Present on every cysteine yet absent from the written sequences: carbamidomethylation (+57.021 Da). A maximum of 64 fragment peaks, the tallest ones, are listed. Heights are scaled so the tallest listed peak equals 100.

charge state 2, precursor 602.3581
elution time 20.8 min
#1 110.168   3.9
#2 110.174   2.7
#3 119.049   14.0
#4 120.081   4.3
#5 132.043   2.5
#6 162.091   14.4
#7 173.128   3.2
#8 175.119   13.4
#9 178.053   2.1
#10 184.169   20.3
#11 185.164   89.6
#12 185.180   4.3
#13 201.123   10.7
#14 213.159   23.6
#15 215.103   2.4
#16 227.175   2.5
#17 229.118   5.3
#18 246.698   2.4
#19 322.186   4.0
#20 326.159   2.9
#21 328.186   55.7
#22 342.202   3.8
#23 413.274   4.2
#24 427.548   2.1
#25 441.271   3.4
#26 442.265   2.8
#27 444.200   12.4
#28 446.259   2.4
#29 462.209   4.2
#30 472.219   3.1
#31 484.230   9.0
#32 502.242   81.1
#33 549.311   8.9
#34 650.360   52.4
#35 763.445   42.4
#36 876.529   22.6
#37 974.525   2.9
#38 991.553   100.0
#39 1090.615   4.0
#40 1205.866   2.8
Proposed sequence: LVDLLTQVFR - high, 99%
Mods: none; Formula: C56H94N14O15; Theoretical neutral mass: 1202.7023 Da; Error: -0.5 ppm; Share of listed intensity explained: 71%; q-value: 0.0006
Labelled peaks:
991.55	y_8
185.16	a_2
328.19	b_3
650.36	y_5
763.45	y_6
213.16	b_2
876.53	y_7
175.12	y_1
201.12	internal-DL-CO
549.31	y_4
229.12	internal-DL
120.08	F immonium
413.27	a_4
1090.62	y_9
322.19	y_2
342.20	internal-DLL
441.27	b_4
974.53	y_8-NH3
442.27	internal-LTQV
227.18	internal-LL
215.10	internal-VD

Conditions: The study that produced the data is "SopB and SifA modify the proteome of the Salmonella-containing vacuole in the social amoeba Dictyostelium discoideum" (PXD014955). The study's record names Dictyostelium discoideum and Salmonella enterica subsp. enterica serovar Typhimurium str. 14028S. Sample details: fraction: gel slice 1. The proteins had been digested by trypsin. The instrument was Q Exactive, and the fragmentation method was HCD.